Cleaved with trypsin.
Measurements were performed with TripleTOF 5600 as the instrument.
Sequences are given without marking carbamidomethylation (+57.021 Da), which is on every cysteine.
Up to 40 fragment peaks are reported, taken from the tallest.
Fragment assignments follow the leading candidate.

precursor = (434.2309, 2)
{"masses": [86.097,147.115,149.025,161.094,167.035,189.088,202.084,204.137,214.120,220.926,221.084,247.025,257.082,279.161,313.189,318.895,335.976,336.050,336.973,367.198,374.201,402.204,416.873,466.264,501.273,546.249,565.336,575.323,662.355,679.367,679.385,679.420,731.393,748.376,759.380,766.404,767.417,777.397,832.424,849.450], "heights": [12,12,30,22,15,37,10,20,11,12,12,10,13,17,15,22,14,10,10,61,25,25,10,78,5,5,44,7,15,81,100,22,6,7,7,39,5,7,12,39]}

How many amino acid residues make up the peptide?
8 residues in total.

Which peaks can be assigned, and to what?
y1 +K 147.115
y2 +G 204.137
y3 +Y 367.198
y4 +V 466.264
y5 +V 565.336
y6 +N 679.385
y7 +S 766.404
b2 +TS 189.088
b4 +NV 402.204
b5 +V 501.273
y6-NH3 662.355
a2 161.094
internal SN 202.084
internal NV 214.120
internal NVV 313.189

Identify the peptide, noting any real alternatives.
TSNVVYGK - 99%

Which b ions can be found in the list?
b2, b4 and b5.